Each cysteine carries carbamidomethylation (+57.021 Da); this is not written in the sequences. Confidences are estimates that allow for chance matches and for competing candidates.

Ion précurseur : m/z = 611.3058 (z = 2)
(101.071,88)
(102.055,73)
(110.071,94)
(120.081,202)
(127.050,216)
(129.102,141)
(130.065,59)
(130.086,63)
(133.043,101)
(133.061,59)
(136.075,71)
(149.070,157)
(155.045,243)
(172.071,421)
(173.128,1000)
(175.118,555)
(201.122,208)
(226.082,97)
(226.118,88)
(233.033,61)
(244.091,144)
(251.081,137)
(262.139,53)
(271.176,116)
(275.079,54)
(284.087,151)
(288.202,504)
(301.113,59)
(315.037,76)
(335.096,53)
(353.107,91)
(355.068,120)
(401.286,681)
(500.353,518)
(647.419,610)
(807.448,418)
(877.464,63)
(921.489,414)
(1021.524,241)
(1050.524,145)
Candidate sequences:
- GNENCFVILR [near certain]
Formula: C52H84N16O16S | Precursor mass error: -0.1 ppm | Share of listed intensity explained: 64% | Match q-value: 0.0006 | Source protein: Phospho-2-dehydro-3-deoxyheptonate aldolase (DASC09_006180, A0AAV5QEW4) | Protein positions: 232-241
Matched peaks: 175.118 (y1), 288.202 (y2), 401.286 (y3), 500.353 (y4), 647.419 (y5), 807.448 (y6), 921.489 (y7), 1050.524 (y8), 172.071 (b2), 301.113 (b3), 271.176 (y2-NH3), 155.045 (b2-NH3), 284.087 (b3-NH3), 226.082 (NE-H2O internal), 244.091 (NE internal), 275.079 (NC internal), 102.055 (imm E), 120.081 (imm F), 133.043 (imm C(cam))

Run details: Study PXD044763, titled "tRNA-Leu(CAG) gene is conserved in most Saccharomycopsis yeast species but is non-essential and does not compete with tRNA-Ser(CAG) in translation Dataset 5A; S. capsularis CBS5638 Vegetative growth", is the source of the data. Sample: Saccharomycopsis capsularis. Sample details: strain: CBS5638; material: cells; time: 3 days (vegetative growth); medium: YPD agar. Proteolysis was carried out with trypsin. The instrument was Q Exactive. Processing: isotope clusters collapsed and converted to charge 1; other peaks left as measured.